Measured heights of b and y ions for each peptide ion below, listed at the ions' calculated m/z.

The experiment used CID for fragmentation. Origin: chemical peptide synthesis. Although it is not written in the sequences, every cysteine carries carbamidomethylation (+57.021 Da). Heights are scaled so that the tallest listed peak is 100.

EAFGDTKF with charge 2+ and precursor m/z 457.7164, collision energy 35
(166.086,100) (y1);
(201.087,8) (b2);
(294.181,16) (y2);
(348.155,8) (b3);
(357.676,93) (y6++);
(375.177,4) (b7++);
(393.195,2) (y7++);
(395.229,48) (y3);
(405.177,2) (b4);
(510.256,24) (y4);
(520.204,7) (b5);
(567.277,58) (y5);
(621.251,2) (b6);
(714.346,42) (y6);
(749.346,27) (b7)

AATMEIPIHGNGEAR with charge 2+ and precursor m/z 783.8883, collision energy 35
(246.156,4) (y2);
(375.170,2) (b4);
(432.220,4) (y4);
(475.744,4) (y9++);
(504.212,9) (b5);
(532.286,5) (y10++);
(546.263,5) (y5);
(568.282,2) (b11++);
(596.793,2) (b12++);
(596.807,4) (y11++);
(603.284,14) (y6);
(617.296,9) (b6);
(661.314,5) (b13++);
(662.327,12) (y12++);
(712.851,12) (y13++);
(714.349,4) (b7);
(740.343,20) (y7);
(748.370,7) (y14++);
(827.433,4) (b8);
(853.427,4) (y8);
(950.480,100) (y9);
(964.492,9) (b9);
(1063.564,11) (y10);
(1192.578,5) (b12);
(1321.620,5) (b13);
(1392.658,4) (b14)

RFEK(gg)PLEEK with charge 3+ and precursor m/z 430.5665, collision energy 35
(147.113,2) (y1);
(259.645,2) (y4++);
(276.155,18) (y2);
(304.177,12) (b2);
(308.171,56) (y5++);
(338.182,80) (b4++);
(386.709,28) (b5++);
(405.198,22) (y3);
(433.219,9) (b3);
(443.251,24) (b6++);
(493.761,5) (y7++);
(507.772,23) (b7++);
(518.282,11) (y4);
(572.293,7) (b8++);
(615.335,100) (y5);
(675.357,22) (b4)

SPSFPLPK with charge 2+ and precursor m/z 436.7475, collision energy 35
(147.113,2) (y1);
(185.092,58) (b2);
(227.655,6) (y4++);
(244.166,21) (y2);
(272.124,6) (b3);
(344.705,10) (y6++);
(357.250,5) (y3);
(393.231,94) (y7++);
(419.193,32) (b4);
(454.302,51) (y4);
(516.245,4) (b5);
(601.371,26) (y5);
(629.329,16) (b6);
(688.403,100) (y6);
(726.382,5) (b7);
(785.456,5) (y7)

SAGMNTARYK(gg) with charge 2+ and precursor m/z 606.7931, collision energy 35
(216.098,22) (b3);
(261.156,49) (y1);
(347.138,10) (b4);
(376.706,1) (y5++);
(395.187,3) (b8++);
(424.219,77) (y2);
(433.728,13) (y6++);
(461.181,14) (b5);
(476.719,5) (b9++);
(499.248,23) (y7++);
(527.759,100) (y8++);
(562.229,25) (b6);
(563.277,21) (y9++);
(580.320,83) (y3);
(633.266,9) (b7);
(651.357,73) (y4);
(752.405,61) (y5);
(789.367,62) (b8);
(866.448,91) (y6);
(952.431,47) (b9);
(997.488,6) (y7);
(1054.510,7) (y8)

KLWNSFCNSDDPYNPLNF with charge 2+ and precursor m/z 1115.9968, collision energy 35
(393.213,1) (y3);
(428.266,3) (b3);
(490.266,70) (y4);
(542.309,3) (b4);
(604.309,19) (y5);
(629.341,3) (b5);
(776.409,14) (b6);
(814.346,3) (b13++);
(864.425,74) (y7);
(871.367,12) (b14++);
(919.894,10) (b15++);
(936.440,16) (b7);
(976.436,38) (b16++);
(979.452,15) (y8);
(1033.457,72) (b17++);
(1050.483,16) (b8);
(1094.479,4) (y9);
(1137.515,6) (b9);
(1181.511,6) (y10);
(1252.542,23) (b10);
(1295.554,9) (y11);
(1367.568,100) (b11);
(1455.584,12) (y12);
(1464.621,2) (b12);
(1602.653,3) (y13);
(1627.685,34) (b13);
(1689.685,5) (y14);
(1741.728,98) (b14);
(1803.728,4) (y15);
(1951.864,3) (b16);
(1989.807,2) (y16)

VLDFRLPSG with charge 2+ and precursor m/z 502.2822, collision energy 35
(213.160,28) (b2);
(260.124,12) (y3);
(328.187,9) (b3);
(373.208,5) (y4);
(396.206,2) (y7++);
(421.250,7) (b7++);
(452.748,11) (y8++);
(464.766,8) (b8++);
(475.255,2) (b4);
(529.309,6) (y5);
(631.356,5) (b5);
(676.378,15) (y6);
(744.440,17) (b6);
(791.405,100) (y7);
(904.489,5) (y8)

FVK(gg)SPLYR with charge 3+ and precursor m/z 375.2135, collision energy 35
(169.595,1) (y2++);
(175.119,32) (y1);
(226.137,2) (y3++);
(245.145,6) (b3++);
(247.144,26) (b2);
(274.663,58) (y4++);
(288.661,17) (b4++);
(318.179,21) (y5++);
(337.187,45) (b5++);
(338.182,63) (y2);
(393.729,24) (b6++);
(439.248,100) (y6++);
(451.266,26) (y3);
(488.782,29) (y7++);
(489.282,20) (b3);
(548.319,29) (y4);
(576.314,19) (b4);
(635.351,7) (y5)

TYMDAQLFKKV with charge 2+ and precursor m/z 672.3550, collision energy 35
(246.181,24) (y2);
(265.118,35) (b2);
(317.718,3) (y5++);
(374.276,26) (y3);
(396.159,6) (b3);
(417.266,10) (y7++);
(474.779,6) (y8++);
(511.186,29) (b4);
(521.345,27) (y4);
(540.299,74) (y9++);
(549.768,3) (b9++);
(582.223,7) (b5);
(613.816,21) (b10++);
(621.831,100) (y10++);
(634.429,22) (y5);
(710.281,10) (b6);
(762.487,15) (y6);
(823.365,17) (b7);
(833.524,62) (y7);
(948.551,46) (y8);
(970.434,25) (b8);
(1079.592,67) (y9);
(1098.529,16) (b9);
(1226.624,2) (b10)

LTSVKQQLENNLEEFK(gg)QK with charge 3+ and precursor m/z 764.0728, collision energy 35
(259.158,2) (y3++);
(275.171,3) (y2);
(329.200,1) (b6++);
(332.692,2) (y4++);
(393.229,1) (b7++);
(397.214,2) (y5++);
(401.239,4) (b4);
(449.771,3) (b8++);
(461.735,3) (y6++);
(514.293,4) (b9++);
(517.309,22) (y3);
(518.277,13) (y7++);
(529.334,4) (b5);
(571.314,10) (b10++);
(575.299,7) (y8++);
(628.336,41) (b11++);
(632.320,20) (y9++);
(657.393,10) (b6);
(664.378,43) (y4);
(684.878,52) (b12++);
(696.841,7) (y10++);
(749.399,12) (b13++);
(753.383,5) (y11++);
(785.452,29) (b7);
(793.420,50) (y5);
(813.920,14) (b14++);
(817.413,4) (y12++);
(881.442,8) (y13++);
(887.455,10) (b15++);
(898.536,17) (b8);
(922.463,100) (y6);
(945.489,19) (y14++);
(995.024,6) (y15++);
(1008.523,20) (b16++);
(1027.578,19) (b9);
(1035.547,25) (y7);
(1038.540,29) (y16++);
(1072.553,33) (b17++);
(1089.063,7) (y17++);
(1141.621,6) (b10);
(1149.590,8) (y8);
(1255.664,4) (b11);
(1263.633,8) (y9);
(1368.748,2) (b12);
(1392.675,3) (y10);
(1497.791,1) (b13)

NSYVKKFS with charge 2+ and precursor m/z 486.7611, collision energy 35
(202.082,21) (b2);
(253.118,24) (y2);
(365.146,61) (b3);
(381.213,21) (y3);
(386.224,52) (y6++);
(429.740,100) (y7++);
(434.240,91) (b7++);
(464.214,30) (b4);
(509.308,36) (y4);
(608.377,67) (y5);
(720.404,27) (b6);
(771.440,55) (y6);
(858.472,6) (y7);
(867.472,3) (b7)

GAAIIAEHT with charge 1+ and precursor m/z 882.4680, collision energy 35
(257.124,3) (y2);
(313.187,2) (b4);
(386.167,5) (y3);
(426.271,4) (b5);
(457.204,13) (y4);
(497.308,4) (b6);
(570.288,12) (y5);
(626.351,18) (b7);
(683.372,5) (y6);
(754.409,6) (y7);
(763.410,100) (b8)

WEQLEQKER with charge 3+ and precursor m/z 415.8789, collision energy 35
(175.119,5) (y1);
(216.632,4) (y3++);
(280.661,20) (y4++);
(304.162,6) (y2);
(316.129,10) (b2);
(345.182,4) (y5++);
(401.725,18) (y6++);
(432.257,4) (y3);
(444.188,1) (b3);
(465.754,68) (y7++);
(530.275,100) (y8++);
(536.259,3) (b8++);
(557.272,3) (b4);
(560.315,6) (y4);
(686.314,3) (b5);
(689.358,1) (y5)

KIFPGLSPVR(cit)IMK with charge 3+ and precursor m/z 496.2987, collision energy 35
(278.153,2) (y2);
(328.710,3) (b6++);
(372.725,100) (y6++);
(389.255,4) (b3);
(391.237,1) (y3);
(416.241,32) (y7++);
(420.753,1) (b8++);
(470.287,5) (b9++);
(472.784,2) (y8++);
(486.307,4) (b4);
(543.329,9) (b5);
(548.323,3) (y4);
(548.829,1) (b10++);
(549.821,3) (y10++);
(605.371,5) (b11++);
(623.355,2) (y11++);
(647.391,3) (y5);
(656.413,31) (b6);
(670.892,16) (b12++);
(679.897,1) (y12++);
(743.445,28) (b7);
(744.444,49) (y6);
(831.476,6) (y7)